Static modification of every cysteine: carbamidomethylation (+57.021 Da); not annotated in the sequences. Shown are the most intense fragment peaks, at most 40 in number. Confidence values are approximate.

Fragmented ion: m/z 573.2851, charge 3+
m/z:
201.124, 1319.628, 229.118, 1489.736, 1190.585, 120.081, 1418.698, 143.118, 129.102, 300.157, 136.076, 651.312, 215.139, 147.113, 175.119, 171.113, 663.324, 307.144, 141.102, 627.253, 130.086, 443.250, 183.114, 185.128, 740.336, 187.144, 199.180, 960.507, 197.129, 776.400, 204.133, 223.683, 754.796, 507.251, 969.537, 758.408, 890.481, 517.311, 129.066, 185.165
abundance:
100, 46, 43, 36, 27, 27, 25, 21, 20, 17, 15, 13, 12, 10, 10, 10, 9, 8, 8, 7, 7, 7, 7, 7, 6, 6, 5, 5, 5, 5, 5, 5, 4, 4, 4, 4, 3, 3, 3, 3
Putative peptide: DLAVEGN[Deamidated]EIIREACK
Posterior probability: 75%
Observed mass: 1716.833 Da
Assignments: 147.113 = y(1) | 307.144 = y(2) | 663.324 = y(5) | 1190.585 = y(10) | 1319.628 = y(11) | 1418.698 = y(12) | 1489.736 = y(13) | 229.118 = b(2) | 300.157 = b(3) | 129.102 = y(1)-H2O | 130.086 = y(1)-NH3 | 758.408 = y(6)-H2O | 651.312 = y(11)-H2O^2 | 201.124 = a(2) | 143.118 = int AV-CO | 171.113 = int AV | 185.128 = int LA

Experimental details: The sample was obtained from Arabidopsis thaliana. Experimental condition: material: seedlings; time: 14 days; extract: anti-GFP co-immunoprecipitate. Proteolytic enzyme: trypsin. Measured on Q Exactive. The software merged each recognised isotope cluster into one peak at charge 1.